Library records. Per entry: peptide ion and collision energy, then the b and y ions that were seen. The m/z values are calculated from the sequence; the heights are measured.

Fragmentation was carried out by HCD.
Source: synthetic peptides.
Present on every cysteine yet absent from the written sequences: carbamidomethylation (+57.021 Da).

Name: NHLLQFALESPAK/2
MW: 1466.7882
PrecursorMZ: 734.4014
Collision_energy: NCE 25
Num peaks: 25
147.1128 53 y1
218.1499 13 y2
252.1091 999 b2
315.2027 223 y3
365.1932 735 b3
402.2347 287 y4
469.2664 8 b8²⁺
478.2773 294 b4
531.2773 97 y5
533.7877 8 b9²⁺
577.3036 9 b10²⁺
606.3358 149 b5
644.3614 95 y6
677.3799 252 y12²⁺
715.3985 160 y7
753.4042 102 b6
824.4413 81 b7
862.4669 258 y8
937.5254 71 b8
990.5255 396 y9
1066.5680 151 b9
1103.6095 654 y10
1153.6000 85 b10
1216.6936 602 y11
1321.6899 30 b12

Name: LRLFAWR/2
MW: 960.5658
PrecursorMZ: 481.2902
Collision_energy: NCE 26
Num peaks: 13
175.1190 730 y1
270.1924 253 b2
346.6976 29 y5²⁺
361.1983 77 y2
383.2765 61 b3
394.2343 38 b6²⁺
424.7481 170 y6²⁺
432.2354 190 y3
530.3449 145 b4
579.3038 356 y4
601.3820 505 b5
692.3879 999 y5
787.4614 674 b6

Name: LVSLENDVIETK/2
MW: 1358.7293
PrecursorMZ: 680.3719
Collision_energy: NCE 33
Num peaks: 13
147.1128 620 y1
213.1598 830 b2
248.1605 383 y2
300.1918 316 b3
377.2031 256 y3
490.2871 393 y4
574.2957 113 y10²⁺
589.3555 191 y5
704.3825 152 y6
818.4254 390 y7
947.4680 482 y8
1060.5521 166 y9
1147.5841 999 y10

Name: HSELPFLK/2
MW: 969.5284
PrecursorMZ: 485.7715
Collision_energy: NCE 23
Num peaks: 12
147.1128 999 y1
225.0982 486 b2
260.1969 426 y2
282.6425 117 b5²⁺
354.1408 101 b3
412.7187 120 b7²⁺
467.2249 699 b4
504.3181 319 y4
711.3461 524 b6
746.4447 453 y6
824.4301 469 b7
833.4767 766 y7

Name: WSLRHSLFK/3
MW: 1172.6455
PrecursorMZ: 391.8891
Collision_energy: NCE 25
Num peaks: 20
147.1128 119 y1
247.6523 6 y4²⁺
274.1186 12 b2
294.1812 116 y2
316.1818 8 y5²⁺
340.6850 19 b5²⁺
384.2010 30 b6²⁺
394.2323 19 y6²⁺
407.2653 26 y3
440.7430 30 b7²⁺
450.7743 147 y7²⁺
494.2903 999 y8²⁺
494.2973 999 y4
514.2772 75 b8²⁺
543.3038 8 b4
631.3562 15 y5
680.3627 7 b5
767.3947 8 b6
787.4573 3 y6
880.4788 11 b7

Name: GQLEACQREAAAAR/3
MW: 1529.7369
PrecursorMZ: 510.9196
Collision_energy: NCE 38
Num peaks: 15
175.1190 282 y1
186.0873 482 b2
246.1561 41 y2
299.1714 31 b3
317.1932 38 y3
372.7092 49 y7²⁺
388.2303 72 y4
436.7385 80 y8²⁺
459.2674 115 y5
516.7538 182 y9²⁺
552.2723 726 y10²⁺
588.3100 103 y6
607.7828 154 b11²⁺
616.7936 806 y11²⁺
673.3357 999 y12²⁺

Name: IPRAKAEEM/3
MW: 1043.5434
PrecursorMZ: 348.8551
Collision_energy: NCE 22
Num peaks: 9
150.0583 109 y1
279.1009 4 y2
319.2108 5 b6²⁺
383.7321 18 b7²⁺
417.7105 10 y7²⁺
448.2534 144 b8²⁺
466.2369 999 y8²⁺
566.3773 8 b5
766.4570 5 b7

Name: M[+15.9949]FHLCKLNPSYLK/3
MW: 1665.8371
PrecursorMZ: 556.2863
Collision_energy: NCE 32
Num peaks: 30
147.1128 487 y1
260.1969 187 y2
295.1111 69 b2
304.1761 197 y5²⁺
361.1976 27 y6²⁺
417.1935 76 b6²⁺
423.2602 106 y3
432.1700 209 b3
473.7355 120 b7²⁺
481.7871 39 y8²⁺
510.2922 134 y4
530.7570 103 b8²⁺
545.2541 144 b4
561.8024 143 y9²⁺
579.2833 28 b9²⁺
607.3450 999 y5
618.3445 217 y10²⁺
622.7994 128 b10²⁺
686.8739 440 y11²⁺
704.3311 161 b11²⁺
705.2847 186 b5
721.3879 456 y6
760.4081 94 y12²⁺
833.3797 145 b6
834.4720 172 y7
946.4637 54 b7
962.5670 57 y8
1060.5067 60 b8
1122.5975 81 y9
1235.6816 33 y10

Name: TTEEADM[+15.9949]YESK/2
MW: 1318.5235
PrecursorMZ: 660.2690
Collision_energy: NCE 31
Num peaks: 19
147.1128 99 y1
203.1026 770 b2
234.1448 450 y2
332.1452 94 b3
363.1874 174 y3
394.6602 16 y6²⁺
430.1787 77 y7²⁺
461.1878 92 b4
526.2507 289 y4
532.2249 14 b5
559.2213 28 y9²⁺
609.7452 53 y10²⁺
647.2519 14 b6
673.2861 284 y5
788.3131 499 y6
859.3502 820 y7
988.3928 774 y8
1117.4354 999 y9
1218.4830 79 y10

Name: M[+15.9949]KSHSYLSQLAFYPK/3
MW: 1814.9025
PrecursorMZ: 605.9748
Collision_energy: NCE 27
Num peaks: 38
147.1128 85 y1
244.1656 889 y2
250.6179 29 b4²⁺
276.1376 34 b2
294.1339 123 b5²⁺
363.1697 18 b3
369.7129 48 y6²⁺
375.6656 467 b6²⁺
407.2289 320 y3
432.2076 773 b7²⁺
433.7422 40 y7²⁺
475.7237 323 b8²⁺
477.2582 68 y8²⁺
500.2286 121 b4
533.8002 22 y9²⁺
539.7529 511 b9²⁺
554.2973 366 y4
587.2606 161 b5
596.2950 385 b10²⁺
615.3319 17 y10²⁺
625.3344 999 y5
631.8135 268 b11²⁺
705.3477 160 b12²⁺
727.3774 14 y12²⁺
738.4185 706 y6
750.3239 162 b6
770.8934 46 y13²⁺
786.8794 84 b13²⁺
834.9409 19 y14²⁺
863.4080 136 b7
866.4771 263 y7
950.4400 67 b8
953.5091 638 y8
1066.5931 154 y9
1078.4987 69 b9
1229.6565 29 y10
1262.6198 9 b11
1316.6885 8 y11

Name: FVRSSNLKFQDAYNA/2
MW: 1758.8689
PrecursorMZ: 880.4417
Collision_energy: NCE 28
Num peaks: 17
204.0979 211 y2
403.2452 166 b3
438.1983 158 y4
604.3328 160 b10²⁺
661.8462 672 b11²⁺
681.2839 129 y6
691.3522 264 b6
697.3647 498 b12²⁺
778.8964 808 b13²⁺
804.4363 824 b7
828.3522 218 y7
835.9179 999 b14²⁺
932.5312 856 b8
1079.5996 376 b9
1207.6582 318 b10
1322.6852 166 b11
1393.7223 155 b12

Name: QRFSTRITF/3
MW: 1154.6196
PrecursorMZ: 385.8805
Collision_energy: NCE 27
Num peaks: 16
166.0863 982 y1
216.6213 25 b3²⁺
267.1339 225 y2
285.1670 101 b2
319.1870 30 y5²⁺
388.7117 801 b6²⁺
432.2354 79 b3
445.2538 268 b7²⁺
495.7776 999 b8²⁺
514.2878 168 y8²⁺
519.2674 70 b4
536.3191 151 y4
620.3151 40 b5
637.3668 243 y5
724.3988 125 y6
871.4672 96 y7